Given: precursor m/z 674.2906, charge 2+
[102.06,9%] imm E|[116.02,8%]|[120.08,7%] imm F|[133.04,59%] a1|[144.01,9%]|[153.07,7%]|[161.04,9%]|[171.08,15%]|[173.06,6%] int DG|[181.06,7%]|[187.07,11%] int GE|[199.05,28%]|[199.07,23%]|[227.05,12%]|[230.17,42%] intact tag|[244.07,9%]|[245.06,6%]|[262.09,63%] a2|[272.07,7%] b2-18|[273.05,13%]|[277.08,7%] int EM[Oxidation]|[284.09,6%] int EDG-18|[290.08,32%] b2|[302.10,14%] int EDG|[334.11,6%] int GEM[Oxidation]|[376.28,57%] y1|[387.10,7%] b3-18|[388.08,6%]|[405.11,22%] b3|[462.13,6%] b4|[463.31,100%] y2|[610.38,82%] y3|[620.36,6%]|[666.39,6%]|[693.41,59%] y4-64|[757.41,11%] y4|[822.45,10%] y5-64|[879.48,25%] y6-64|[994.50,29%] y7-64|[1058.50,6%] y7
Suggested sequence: C[Carbamidomethyl]EDGEM[Oxidation]FSK[TMT6plex] (very high)
Formula: C52[13C]4H87N12[15N]O21S2
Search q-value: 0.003
From protein: CCN family member 1 (Ccn1, P18406)
Protein's organism: Mus musculus

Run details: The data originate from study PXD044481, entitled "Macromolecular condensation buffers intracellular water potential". Sample organism: Mus musculus. The sample was digested using trypsin. Precursors were fragmented using HCD; instrument: Q Exactive.